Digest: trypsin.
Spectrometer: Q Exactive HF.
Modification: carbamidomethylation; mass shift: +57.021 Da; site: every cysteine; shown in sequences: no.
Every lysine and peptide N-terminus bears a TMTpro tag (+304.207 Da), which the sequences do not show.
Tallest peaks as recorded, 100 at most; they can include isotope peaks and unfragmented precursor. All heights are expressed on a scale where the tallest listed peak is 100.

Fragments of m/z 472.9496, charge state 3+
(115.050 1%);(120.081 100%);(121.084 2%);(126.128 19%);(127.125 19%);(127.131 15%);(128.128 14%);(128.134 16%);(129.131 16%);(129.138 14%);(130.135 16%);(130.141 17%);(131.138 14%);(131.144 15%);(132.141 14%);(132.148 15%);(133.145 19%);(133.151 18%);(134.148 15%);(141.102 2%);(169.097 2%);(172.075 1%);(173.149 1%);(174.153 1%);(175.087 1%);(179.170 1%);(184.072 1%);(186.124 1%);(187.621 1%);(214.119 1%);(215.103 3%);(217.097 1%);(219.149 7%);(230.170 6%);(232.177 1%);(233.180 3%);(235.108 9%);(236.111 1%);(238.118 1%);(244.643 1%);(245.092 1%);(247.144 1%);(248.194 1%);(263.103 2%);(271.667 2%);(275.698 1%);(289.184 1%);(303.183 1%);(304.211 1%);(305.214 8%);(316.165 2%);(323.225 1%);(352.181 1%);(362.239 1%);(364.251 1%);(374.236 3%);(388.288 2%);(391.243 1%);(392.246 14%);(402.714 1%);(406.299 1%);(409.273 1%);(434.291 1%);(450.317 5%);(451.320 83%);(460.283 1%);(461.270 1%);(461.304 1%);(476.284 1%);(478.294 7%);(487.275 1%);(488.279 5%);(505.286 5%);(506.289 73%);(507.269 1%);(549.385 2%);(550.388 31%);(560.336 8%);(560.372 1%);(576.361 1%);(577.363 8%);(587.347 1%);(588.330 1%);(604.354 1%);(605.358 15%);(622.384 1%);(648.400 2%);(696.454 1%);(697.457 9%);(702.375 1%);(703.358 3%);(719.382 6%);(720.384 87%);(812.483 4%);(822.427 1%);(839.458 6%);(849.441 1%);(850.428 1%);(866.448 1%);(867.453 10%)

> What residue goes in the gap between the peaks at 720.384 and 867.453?
Peak-to-peak difference 147.069; matches phenylalanine (F), residue mass 147.068.

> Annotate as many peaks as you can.
y(1)+ +K at 451.320, y(2)+ +V at 550.388, y(2)++ at 275.698, y(3)+ +F at 697.457, y(4)+ +D at 812.483, b(1)+ +S at 392.246, b(2)+ +N at 506.289, b(3)+ +V at 605.358, b(4)+ +D at 720.384, b(5)+ +F at 867.453, y(1)-NH3+ at 434.291, b(2)-H2O+ at 488.279, b(3)-H2O+ at 587.347, b(3)-NH3+ at 588.330, b(4)-H2O+ at 702.375, b(4)-NH3+ at 703.358, b(5)-H2O+ at 849.441, b(5)-NH3+ at 850.428, a(1)+ at 364.251, a(2)+ at 478.294, a(3)+ at 577.363, a(5)+ at 839.458, internal NV-CO at 186.124, internal NV at 214.119, internal VD at 215.103, internal FV-CO at 219.149, internal DF-CO at 235.108, internal FV at 247.144, internal DF at 263.103, imm. F at 120.081, cleaved tag at 305.214, tag reporter at 126.128, tag reporter at 127.125, tag reporter at 127.131, tag reporter at 128.128, tag reporter at 128.134, tag reporter at 129.131, tag reporter at 129.138, tag reporter at 130.135, tag reporter at 130.141, tag reporter at 131.138, tag reporter at 131.144, tag reporter at 132.141, tag reporter at 132.148, tag reporter at 133.145, tag reporter at 133.151, tag reporter at 134.148, imm. F iso1 at 121.084, internal DF-CO iso1 at 236.111

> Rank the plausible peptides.
SNVDFVK [99%]

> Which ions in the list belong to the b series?
b1, b2, b3, b4 and b5.

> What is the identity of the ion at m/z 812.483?
At m/z 812.483 the ion is y(4)+, which denotes the last 4 residues (DFVK), charge 1+.

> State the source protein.
Heat shock 70 kDa protein 12A (Hspa12a, A0A8I6A691), residues 444 to 450.